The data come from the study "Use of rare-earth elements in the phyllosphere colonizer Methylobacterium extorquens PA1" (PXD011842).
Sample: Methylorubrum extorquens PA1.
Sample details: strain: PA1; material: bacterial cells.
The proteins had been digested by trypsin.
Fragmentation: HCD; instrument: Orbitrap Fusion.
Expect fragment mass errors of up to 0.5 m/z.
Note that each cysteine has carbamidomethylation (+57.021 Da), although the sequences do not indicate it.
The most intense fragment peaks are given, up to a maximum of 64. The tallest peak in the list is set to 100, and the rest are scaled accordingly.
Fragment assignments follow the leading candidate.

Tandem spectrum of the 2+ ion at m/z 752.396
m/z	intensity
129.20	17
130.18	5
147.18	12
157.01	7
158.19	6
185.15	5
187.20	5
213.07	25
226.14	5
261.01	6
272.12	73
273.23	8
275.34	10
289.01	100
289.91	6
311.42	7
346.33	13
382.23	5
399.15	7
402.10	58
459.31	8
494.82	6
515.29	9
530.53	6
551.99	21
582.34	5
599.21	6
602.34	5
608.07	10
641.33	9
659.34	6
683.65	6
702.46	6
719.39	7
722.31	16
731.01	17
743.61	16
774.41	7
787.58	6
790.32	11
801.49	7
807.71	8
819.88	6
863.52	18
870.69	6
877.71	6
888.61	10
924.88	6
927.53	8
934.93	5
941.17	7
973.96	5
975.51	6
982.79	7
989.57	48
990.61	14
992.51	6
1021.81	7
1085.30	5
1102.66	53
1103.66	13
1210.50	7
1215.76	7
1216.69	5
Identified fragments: 289.01 -> b(3), 402.10 -> b(4), 1102.66 -> y(10), 989.57 -> y(9), 551.99 -> y(10)^2+, 129.20 -> y(1)-18, 743.61 -> precursor-18^2+, 990.61 -> y(9) isotope, 1103.66 -> y(10) isotope, 346.33 -> y(3), 147.18 -> y(1), 275.34 -> y(2), 888.61 -> y(8), 641.33 -> y(6)-18, 515.29 -> b(5), 459.31 -> y(4), 1215.76 -> y(11), 774.41 -> y(7), 659.34 -> y(6), 261.01 -> a(3), 530.53 -> y(5), 1216.69 -> y(11) isotope
Best match: [+43.0058]-GGMILTNDEALAKK 90%
Modifications: carbamylation on the N-terminus
Elemental formula: C63H110N18O22S
Calculated mass: 1502.7763 Da
Explained intensity: 54%
Cleavages seen: 11 of 13
Source protein: Serine hydroxymethyltransferase (glyA, A9VYW6)
Neutral mass: 1502.777 Da
Residues whose order the peaks leave open: G1-M3